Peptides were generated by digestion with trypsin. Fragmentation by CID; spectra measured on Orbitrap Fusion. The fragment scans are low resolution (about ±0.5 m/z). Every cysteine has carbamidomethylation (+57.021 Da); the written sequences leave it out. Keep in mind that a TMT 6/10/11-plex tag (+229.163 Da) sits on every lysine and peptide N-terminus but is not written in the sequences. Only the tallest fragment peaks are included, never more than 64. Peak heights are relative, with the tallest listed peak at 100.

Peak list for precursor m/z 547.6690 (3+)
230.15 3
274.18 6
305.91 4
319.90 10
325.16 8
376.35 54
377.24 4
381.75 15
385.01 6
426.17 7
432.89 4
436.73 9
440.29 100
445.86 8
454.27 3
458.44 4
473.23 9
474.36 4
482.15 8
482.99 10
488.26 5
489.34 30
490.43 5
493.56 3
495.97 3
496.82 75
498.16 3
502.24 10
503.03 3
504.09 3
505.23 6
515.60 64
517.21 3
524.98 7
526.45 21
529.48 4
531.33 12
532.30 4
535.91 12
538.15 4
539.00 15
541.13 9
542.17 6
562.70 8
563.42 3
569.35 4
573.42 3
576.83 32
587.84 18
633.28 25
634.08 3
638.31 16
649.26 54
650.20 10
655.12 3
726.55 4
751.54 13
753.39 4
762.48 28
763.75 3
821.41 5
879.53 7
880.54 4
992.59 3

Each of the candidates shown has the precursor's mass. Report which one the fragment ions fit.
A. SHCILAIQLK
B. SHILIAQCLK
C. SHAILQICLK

Answer: C, SHAILQICLK. Totals of matched b and y ions: 5 for A, 11 for B and 19 for C.

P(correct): 0.99
Peak identities: 489.34 = y2; 649.26 = y3; 325.16 = y3++; 762.48 = y4; 381.75 = y4++; 445.86 = y5++; 502.24 = y6++; 454.27 = b2; 638.31 = b4; 319.90 = b4++; 751.54 = b5; 879.53 = b6; 440.29 = b6++; 992.59 = b7; 496.82 = b7++; 576.83 = b8++; 633.28 = b9++; 426.17 = a2; 376.35 = y1 or b5++; 490.43 = y2 isotope; 650.20 = y3 isotope; 880.54 = b6 isotope